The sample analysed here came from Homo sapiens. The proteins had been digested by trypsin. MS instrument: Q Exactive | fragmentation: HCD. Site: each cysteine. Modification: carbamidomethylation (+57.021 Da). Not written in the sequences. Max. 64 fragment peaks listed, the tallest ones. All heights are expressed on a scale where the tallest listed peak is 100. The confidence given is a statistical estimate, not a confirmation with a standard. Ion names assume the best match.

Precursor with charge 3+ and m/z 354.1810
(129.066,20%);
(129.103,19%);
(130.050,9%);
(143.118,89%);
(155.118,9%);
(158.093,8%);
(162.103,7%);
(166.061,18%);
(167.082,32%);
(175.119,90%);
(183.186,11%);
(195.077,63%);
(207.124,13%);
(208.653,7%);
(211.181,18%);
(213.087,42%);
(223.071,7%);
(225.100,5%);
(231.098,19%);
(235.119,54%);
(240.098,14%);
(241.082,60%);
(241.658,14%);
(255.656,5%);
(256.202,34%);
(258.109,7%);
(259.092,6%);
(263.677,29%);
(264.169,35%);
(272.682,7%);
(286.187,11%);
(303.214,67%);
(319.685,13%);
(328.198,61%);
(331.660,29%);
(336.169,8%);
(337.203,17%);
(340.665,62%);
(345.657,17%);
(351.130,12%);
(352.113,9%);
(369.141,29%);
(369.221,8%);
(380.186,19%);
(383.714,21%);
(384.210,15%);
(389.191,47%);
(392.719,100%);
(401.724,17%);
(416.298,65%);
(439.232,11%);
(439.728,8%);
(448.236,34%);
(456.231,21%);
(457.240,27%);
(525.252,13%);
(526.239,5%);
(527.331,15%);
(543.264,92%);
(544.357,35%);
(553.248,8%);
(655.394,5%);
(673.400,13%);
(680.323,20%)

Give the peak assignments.
y6-H2O++ 392.72 | y1+ 175.12 | y2+ 303.21 | y3+ 416.30 | y5-H2O++ 328.20 | b2-H2O+ 241.08 | y4-NH3++ 264.17 | y4+ 544.36 | y7-H2O++ 457.24 | a2+ 231.10 | y5++ 337.20 | y6++ 401.72 | y4-NH3+ 527.33 | y5+ 673.40 | y2-NH3+ 286.19 | y1-NH3+ 158.09 | y4++ 272.68 | y3++ 208.65 | b2+ 259.09 | y5-H2O+ 655.39

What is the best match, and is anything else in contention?
#1 EEEEQLKR, 99%

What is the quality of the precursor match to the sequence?
theoretical_mz=354.1805; error=+1.4 ppm.

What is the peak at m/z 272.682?
At m/z 272.682: y4++, corresponding to the last 4 residues (QLKR), charge 2+.

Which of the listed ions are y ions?
y1, y2, y3, y4, y5 and y6.

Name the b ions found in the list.
b2.